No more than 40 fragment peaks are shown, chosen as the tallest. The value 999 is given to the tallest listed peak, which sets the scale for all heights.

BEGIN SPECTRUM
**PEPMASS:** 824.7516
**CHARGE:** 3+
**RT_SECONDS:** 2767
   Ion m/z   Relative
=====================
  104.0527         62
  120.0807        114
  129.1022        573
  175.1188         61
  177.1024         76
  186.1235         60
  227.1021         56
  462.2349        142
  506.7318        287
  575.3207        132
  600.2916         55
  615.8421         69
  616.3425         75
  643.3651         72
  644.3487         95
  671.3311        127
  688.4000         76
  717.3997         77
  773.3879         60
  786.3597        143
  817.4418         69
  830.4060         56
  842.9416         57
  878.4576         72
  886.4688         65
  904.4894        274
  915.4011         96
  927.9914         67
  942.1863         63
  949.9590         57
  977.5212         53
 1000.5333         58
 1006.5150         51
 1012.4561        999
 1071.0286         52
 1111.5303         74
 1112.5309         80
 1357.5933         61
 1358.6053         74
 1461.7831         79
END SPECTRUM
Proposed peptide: GFKEILEGKLDMVPEDAFFMR
Probability correct: 99%
Mods: none | Chemical formula: C113H174N26O32S2 | Mass error: +4.1 ppm | Order not fixed by the main ion series: G1-E4, G8-L10, F18-M20
Peak identities:
- 104.0527: M immonium
- 120.0807: F immonium
- 175.1188: y1
- 177.1024: a2
- 186.1235: int(GK)
- 227.1021: int(PE)
- 462.2349: b4
- 506.7318: y8++
- 575.3207: b5
- 600.2916: y4
- 615.8421: b11++
- 616.3425: b11++ isotope
- 671.3311: y5
- 688.4000: b6
- 786.3597: y6
- 817.4418: b7
- 915.4011: y7
- 1012.4561: y8
- 1111.5303: y9
- 1112.5309: y9 isotope
- 1357.5933: y11
- 1358.6053: y11 isotope

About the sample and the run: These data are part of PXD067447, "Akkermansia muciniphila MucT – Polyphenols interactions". The sample was obtained from Akkermansia muciniphila ATCC BAA-835. The protein sample was treated with trypsin for digestion. Tandem mass spectra were obtained on Orbitrap Exploris 480 by means of HCD fragmentation.